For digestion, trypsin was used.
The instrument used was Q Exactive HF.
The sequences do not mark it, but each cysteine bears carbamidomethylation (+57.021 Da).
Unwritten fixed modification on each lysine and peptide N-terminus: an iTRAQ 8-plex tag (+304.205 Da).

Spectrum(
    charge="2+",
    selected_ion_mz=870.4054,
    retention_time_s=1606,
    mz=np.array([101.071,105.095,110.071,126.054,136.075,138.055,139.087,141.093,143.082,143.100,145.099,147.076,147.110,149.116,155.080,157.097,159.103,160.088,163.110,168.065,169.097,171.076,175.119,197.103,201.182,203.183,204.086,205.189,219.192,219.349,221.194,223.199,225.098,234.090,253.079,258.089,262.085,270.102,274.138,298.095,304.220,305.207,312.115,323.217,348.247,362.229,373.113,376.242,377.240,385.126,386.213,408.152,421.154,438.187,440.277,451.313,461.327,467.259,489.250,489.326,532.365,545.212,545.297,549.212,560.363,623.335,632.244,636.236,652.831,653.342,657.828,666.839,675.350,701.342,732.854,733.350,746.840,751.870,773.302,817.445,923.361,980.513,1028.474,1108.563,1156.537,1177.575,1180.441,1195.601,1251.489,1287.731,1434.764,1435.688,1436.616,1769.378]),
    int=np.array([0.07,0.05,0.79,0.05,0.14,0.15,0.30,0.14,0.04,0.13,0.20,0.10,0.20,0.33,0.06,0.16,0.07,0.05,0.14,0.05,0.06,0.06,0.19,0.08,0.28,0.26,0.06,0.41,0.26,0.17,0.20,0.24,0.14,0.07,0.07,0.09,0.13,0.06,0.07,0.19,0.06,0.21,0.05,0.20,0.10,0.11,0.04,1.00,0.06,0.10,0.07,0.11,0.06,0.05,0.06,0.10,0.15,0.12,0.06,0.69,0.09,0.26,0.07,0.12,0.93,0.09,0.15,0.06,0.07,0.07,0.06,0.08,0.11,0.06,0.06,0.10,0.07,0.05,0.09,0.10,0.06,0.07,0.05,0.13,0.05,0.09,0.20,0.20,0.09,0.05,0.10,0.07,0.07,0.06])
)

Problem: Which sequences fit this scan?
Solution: ALAPCYQSHCTQ
Posterior probability: 0.99
Could also be: nothing close

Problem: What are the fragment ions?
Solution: 101.071 -> Imm-Q, 110.071 -> Imm-H, 136.075 -> Imm-Y, 147.076 -> y1+, 348.247 -> a1+, 376.242 -> b1+, 385.126 -> int. SHC, 408.152 -> y3+, 421.154 -> int. PCY, 461.327 -> a2+, 489.326 -> b2+, 532.365 -> a3+, 545.212 -> y4+, 549.212 -> int. PCYQ, 560.363 -> b3+, 632.244 -> y5+, 636.236 -> int. PCYQS, 657.828 -> b9-H2O++, 666.839 -> b9++, 746.840 -> b10++, 773.302 -> int. PCYQSH, 817.445 -> b5+, 923.361 -> y7+, 980.513 -> b6+, 1108.563 -> b7+, 1177.575 -> b8-H2O+, 1180.441 -> y9+, 1195.601 -> b8+, 1251.489 -> y10+

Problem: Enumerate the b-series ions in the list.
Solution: b1, b2, b3, b5, b6, b7, b8, b9 and b10.

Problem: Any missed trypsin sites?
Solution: No, none.

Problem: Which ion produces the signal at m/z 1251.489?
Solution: The m/z 1251.489 peak is y10+, meaning the last 10 residues (APCYQSHCTQ), charge 1+.